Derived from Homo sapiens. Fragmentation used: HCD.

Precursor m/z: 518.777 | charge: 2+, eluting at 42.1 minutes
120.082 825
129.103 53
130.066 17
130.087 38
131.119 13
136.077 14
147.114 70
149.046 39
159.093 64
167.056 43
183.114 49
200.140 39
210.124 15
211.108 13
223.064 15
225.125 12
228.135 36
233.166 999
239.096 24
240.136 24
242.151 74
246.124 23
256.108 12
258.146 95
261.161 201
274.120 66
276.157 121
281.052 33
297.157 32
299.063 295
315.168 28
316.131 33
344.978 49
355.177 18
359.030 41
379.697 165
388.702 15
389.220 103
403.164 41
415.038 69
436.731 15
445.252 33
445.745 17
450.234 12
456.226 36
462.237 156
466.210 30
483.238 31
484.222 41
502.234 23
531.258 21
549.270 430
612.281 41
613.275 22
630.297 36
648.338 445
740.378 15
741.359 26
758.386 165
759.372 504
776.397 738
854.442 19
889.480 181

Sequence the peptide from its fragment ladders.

Charge 2+ and m/z 518.777 put the neutral mass of the precursor at 1035.539 Da.

In the y series, reading runs from the C-terminus and begins at water plus a proton (19.018):
y1 147.114: +128.096 = K
y2 276.157: +129.043 = E
y3 462.237: +186.080 = W
y4 549.270: +87.033 = S
y5 648.338: +99.068 = V
y6 776.397: +128.059 = Q
y7 889.480: +113.083 = L/I
Spacing between the final y ion and MH+: 147.07 = F

In the b series, reading runs from the N-terminus and begins at a proton (1.007):
b2 261.161: +260.154 = a gap (could be F + L/I, in either order)
b3 389.220: +128.059 = Q

Assigned peptide FLQVSWEK, theoretical mass 1035.539 Da. Note that the steps do not separate L from I.

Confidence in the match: very strong
Fragment matches: 233.166 a2, 120.082 imm(F), 776.397 y6, 759.372 y6-NH3, 648.338 y5, 549.270 y4, 261.161 b2, 889.480 y7, 379.697 y6-H2O++, 758.386 y6-H2O, 462.237 y3, 276.157 y2, 389.220 b3, 258.146 y2-H2O, 242.151 int. LQ, 147.114 y1, 274.120 int. SW, 159.093 imm(W), 129.103 y1-H2O, 403.164 int. SWE, 200.140 int. QV-CO, 130.087 y1-NH3, 228.135 int. QV, 316.131 int. WE, 297.157 int. QVS-H2O, 315.168 int. QVS, 246.124 int. SW-CO, 502.234 int. VSWE, 531.258 y4-H2O, 436.731 y7-NH3++, 388.702 y6++, 256.108 int. SW-H2O